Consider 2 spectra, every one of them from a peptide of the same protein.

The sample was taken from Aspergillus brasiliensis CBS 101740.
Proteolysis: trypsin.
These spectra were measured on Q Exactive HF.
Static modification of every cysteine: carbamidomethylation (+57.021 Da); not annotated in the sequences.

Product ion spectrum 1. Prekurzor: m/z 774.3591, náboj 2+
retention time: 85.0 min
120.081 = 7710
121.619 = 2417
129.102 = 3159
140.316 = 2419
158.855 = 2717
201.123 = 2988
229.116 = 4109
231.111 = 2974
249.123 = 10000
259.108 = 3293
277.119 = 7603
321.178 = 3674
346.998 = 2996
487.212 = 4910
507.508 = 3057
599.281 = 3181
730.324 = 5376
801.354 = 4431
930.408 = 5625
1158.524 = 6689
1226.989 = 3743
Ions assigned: immonium F = 120.081; y1-H2O = 129.102; int ID-CO = 201.123; int ID = 229.116; a2 = 249.123; b2-H2O = 259.108; b2 = 277.119; y3 = 321.178; b4-H2O = 487.212; y5 = 599.281; y6 = 730.324; y7 = 801.354; y8 = 930.408; y10 = 1158.524
Candidates, best first: {"EFIDLEAMFMSSK": "firm"}

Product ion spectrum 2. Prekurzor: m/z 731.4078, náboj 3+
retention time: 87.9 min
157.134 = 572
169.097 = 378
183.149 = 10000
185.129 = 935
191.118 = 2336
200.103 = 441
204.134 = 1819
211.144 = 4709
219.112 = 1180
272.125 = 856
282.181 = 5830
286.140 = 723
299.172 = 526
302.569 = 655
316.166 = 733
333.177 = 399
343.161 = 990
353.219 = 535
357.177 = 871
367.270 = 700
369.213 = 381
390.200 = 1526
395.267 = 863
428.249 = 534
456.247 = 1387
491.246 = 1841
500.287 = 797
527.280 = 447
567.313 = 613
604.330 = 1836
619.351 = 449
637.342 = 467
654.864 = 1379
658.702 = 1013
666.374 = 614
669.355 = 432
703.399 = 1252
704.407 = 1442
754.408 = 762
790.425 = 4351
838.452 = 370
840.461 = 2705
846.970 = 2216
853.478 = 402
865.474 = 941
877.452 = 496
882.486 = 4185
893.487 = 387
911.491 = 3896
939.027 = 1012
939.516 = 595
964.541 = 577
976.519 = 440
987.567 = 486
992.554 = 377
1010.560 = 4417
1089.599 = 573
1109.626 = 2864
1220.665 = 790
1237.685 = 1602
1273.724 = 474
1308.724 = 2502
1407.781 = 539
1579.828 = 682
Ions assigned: int IA-CO = 157.134; int AP = 169.097; int PI-CO = 183.149; int IA = 185.129; a2 = 191.118; int AQ = 200.103; y2 = 204.134; int PI = 211.144; b2 = 219.112; int GDV = 272.125; int API = 282.181; int LGD = 286.140; int VAQ = 299.172; b3 = 316.166; y3 = 333.177; int GDVA = 343.161; int APIA = 353.219; int ALGD = 357.177; y4 = 390.200; int PIAL = 395.267; y9 2+ = 456.247; y5 = 491.246; b5 = 500.287; int PIALGD = 567.313; y6 = 604.330; y12 2+ = 619.351; y13 2+ = 654.864; y20 3+ = 658.702; y7 = 703.399; y14 2+ = 704.407; y16 2+ = 790.425; y17-NH3 2+ = 838.452; y8 = 840.461; y17 2+ = 846.970; y18 2+ = 882.486; y9-H2O = 893.487; y9 = 911.491; y19 2+ = 939.027; y20 2+ = 987.567; y10-H2O = 992.554; y10 = 1010.560; y11 = 1109.626; y12-NH3 = 1220.665; y12 = 1237.685; y13 = 1308.724; y14 = 1407.781; y16 = 1579.828
Candidates, best first: {"FAPIALGDVAQVVAHVLTGEGK": "firm"}

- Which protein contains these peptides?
  NmrA-like domain-containing protein (ASPBRDRAFT_208055, A0A1L9UF33).

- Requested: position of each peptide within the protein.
  EFIDLEAMFMSSK (130-142), FAPIALGDVAQVVAHVLTGEGK (188-209).

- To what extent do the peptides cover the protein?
  Residue count: 35 covered of 327 total (11%).